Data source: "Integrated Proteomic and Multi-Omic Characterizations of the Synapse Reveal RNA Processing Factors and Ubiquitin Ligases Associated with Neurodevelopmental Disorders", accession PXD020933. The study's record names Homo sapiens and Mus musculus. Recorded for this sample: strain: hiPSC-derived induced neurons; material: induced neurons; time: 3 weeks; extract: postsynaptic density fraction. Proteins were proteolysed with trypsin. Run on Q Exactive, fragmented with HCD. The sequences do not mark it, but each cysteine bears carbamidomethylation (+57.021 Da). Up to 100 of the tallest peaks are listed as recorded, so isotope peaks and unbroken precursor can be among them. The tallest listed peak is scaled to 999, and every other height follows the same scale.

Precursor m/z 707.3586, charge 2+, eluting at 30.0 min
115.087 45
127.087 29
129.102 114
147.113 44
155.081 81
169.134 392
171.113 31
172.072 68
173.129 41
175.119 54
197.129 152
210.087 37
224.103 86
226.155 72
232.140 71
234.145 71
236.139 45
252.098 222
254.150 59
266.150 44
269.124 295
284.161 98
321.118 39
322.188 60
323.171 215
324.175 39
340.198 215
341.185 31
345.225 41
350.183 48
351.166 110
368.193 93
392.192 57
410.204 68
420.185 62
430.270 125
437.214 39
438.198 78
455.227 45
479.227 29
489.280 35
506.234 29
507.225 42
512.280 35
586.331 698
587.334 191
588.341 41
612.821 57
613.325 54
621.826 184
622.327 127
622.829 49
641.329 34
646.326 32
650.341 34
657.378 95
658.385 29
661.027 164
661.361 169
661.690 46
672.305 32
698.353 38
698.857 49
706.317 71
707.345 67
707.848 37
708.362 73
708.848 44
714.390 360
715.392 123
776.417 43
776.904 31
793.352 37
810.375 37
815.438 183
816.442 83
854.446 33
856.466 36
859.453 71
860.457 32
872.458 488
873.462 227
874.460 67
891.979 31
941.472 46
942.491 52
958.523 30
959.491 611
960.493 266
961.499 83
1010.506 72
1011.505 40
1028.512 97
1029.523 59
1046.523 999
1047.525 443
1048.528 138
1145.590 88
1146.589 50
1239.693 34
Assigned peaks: y1 +R at 175.12, y2 +G at 232.14, y3 +L at 345.23, y5 +GS at 489.28, y6 +P at 586.33, y8 +GA at 714.39, y9 +T at 815.44, y10 +G at 872.46, y11 +S at 959.49, y12 +S at 1046.52, y13 +V at 1145.59, y14^2+ +P at 621.83, y15^2+ +G at 650.34, b2 +NG at 172.07, b3 +P at 269.12, b4 +V at 368.19, b5 +S at 455.23, y10-H2O at 854.45, y11-H2O at 941.47, y12-H2O at 1028.51, y14-H2O^2+ at 612.82, y15-H2O^2+ at 641.33, b3-NH3 at 252.10, b4-H2O at 350.18, b4-NH3 at 351.17, b5-H2O at 437.21, b5-NH3 at 438.20, b10-H2O at 810.38, a4 at 340.20, precursor-H2O^2+ at 698.35, int. GP-CO at 127.09, int. GP at 155.08, int. PV-CO at 169.13, int. LG at 171.11, int. PV at 197.13, int. GPV at 254.15, int. PVS-H2O at 266.15, int. PVS at 284.16, int. GPVS at 341.19, y6 M+1 at 587.33, y6 M+2 at 588.34, y14-H2O^2+ M+1 at 613.33, y14^2+ M+1 at 622.33, y14^2+ M+2 at 622.83, precursor-H2O^2+ M+1 at 698.86, y8 M+1 at 715.39, y9 M+1 at 816.44, y10 M+1 at 873.46, y10 M+2 at 874.46, y11 M+1 at 960.49, y11 M+2 at 961.50, y12-H2O M+1 at 1029.52, y12 M+1 at 1047.53, y12 M+2 at 1048.53, y13 M+1 at 1146.59
Best match: NGPVSSGTGAPGSLGR (high)
PTMs: none; Matched intensity: 75%; Species: Homo sapiens; Precursor neutral mass: 1412.703 Da